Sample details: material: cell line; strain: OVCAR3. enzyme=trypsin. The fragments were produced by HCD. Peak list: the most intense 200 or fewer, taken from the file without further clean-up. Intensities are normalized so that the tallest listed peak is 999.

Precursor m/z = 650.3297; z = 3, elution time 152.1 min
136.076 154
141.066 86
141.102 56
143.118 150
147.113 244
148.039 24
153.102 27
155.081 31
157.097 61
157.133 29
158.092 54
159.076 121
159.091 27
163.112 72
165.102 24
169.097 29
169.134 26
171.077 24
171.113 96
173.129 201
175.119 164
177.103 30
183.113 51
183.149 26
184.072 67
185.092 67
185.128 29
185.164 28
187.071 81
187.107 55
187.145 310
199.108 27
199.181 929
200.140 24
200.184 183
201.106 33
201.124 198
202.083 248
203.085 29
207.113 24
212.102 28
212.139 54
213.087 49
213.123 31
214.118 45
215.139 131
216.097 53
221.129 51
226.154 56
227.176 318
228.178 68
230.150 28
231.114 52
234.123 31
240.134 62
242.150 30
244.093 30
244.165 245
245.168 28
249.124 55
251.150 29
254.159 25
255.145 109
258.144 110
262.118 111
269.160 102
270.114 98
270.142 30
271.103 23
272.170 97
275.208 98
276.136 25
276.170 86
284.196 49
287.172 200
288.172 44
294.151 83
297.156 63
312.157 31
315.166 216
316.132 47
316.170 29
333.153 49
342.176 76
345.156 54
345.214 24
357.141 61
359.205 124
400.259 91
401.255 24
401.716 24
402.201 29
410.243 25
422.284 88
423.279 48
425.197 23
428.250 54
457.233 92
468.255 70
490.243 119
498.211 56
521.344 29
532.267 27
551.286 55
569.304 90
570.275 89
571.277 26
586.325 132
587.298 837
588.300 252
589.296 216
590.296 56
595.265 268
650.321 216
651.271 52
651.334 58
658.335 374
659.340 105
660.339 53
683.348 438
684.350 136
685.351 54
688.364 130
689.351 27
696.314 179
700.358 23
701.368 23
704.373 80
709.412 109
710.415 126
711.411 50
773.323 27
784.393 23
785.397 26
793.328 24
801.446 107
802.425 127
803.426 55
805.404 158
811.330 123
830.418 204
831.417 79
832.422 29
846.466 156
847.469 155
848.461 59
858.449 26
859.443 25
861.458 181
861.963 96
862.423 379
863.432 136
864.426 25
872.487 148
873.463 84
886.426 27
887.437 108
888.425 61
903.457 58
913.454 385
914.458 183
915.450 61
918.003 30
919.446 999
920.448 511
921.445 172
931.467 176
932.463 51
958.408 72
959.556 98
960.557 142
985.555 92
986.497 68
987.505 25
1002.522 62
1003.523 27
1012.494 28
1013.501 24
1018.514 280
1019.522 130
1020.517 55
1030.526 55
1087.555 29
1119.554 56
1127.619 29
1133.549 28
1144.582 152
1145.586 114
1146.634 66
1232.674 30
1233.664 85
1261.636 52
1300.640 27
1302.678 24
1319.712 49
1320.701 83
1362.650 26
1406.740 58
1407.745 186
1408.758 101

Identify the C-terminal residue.
Arginine, symbol R.

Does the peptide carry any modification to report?
No modifications to list.

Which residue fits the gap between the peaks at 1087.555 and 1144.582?
Observed difference: 57.027. Matching residue: glycine (G). Residue mass: 57.021.

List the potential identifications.
PRDVTNFTVGGFAPMSPR
ID confidence: near certain
Other candidates: none

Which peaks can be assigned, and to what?
158.092 y1-NH3, 175.119 y1, 214.118 int VGG, 240.134 int TVG-H2O, 254.159 b2, 255.145 y2-NH3, 258.144 int TVG, 262.118 int GGF, 272.170 y2, 276.136 int GFA, 294.151 y5(2+), 297.156 int VTN-H2O, 315.166 int VTN, 316.132 int PMS, 316.170 int VTN iso1, 333.153 int GGFA, 342.176 b6(2+), 359.205 y3, 457.233 b8-H2O(2+), 468.255 b4, 490.243 y4, 551.286 b5-H2O, 569.304 b5, 570.275 y5-NH3, 587.298 y5, 588.300 y5 iso1, 658.335 y6, 659.340 y6 iso1, 660.339 y6 iso2, 683.348 b6, 684.350 b6 iso1, 685.351 b6 iso2, 802.425 a7, 803.426 a7 iso1, 805.404 y7, 830.418 b7, 831.417 b7 iso1, 832.422 b7 iso2, 862.423 y8, 863.432 y8 iso1, 913.454 b8-H2O, 914.458 b8-H2O iso1, 919.446 y9, 920.448 y9 iso1, 921.445 y9 iso2, 931.467 b8, 932.463 b8 iso1, 1018.514 y10, 1019.522 y10 iso1, 1020.517 y10 iso2, 1030.526 b9, 1087.555 b10, 1119.554 y11, 1144.582 b11, 1145.586 b11 iso1, 1362.650 y13-H2O
Apparently also in the isolation window: TLSPGDSFSTFDTPYC(+57.02)R [z=3] - 215.139 b2, 498.211 y3, 571.277 b6, 595.265 y4, 696.314 y5, 958.408 y7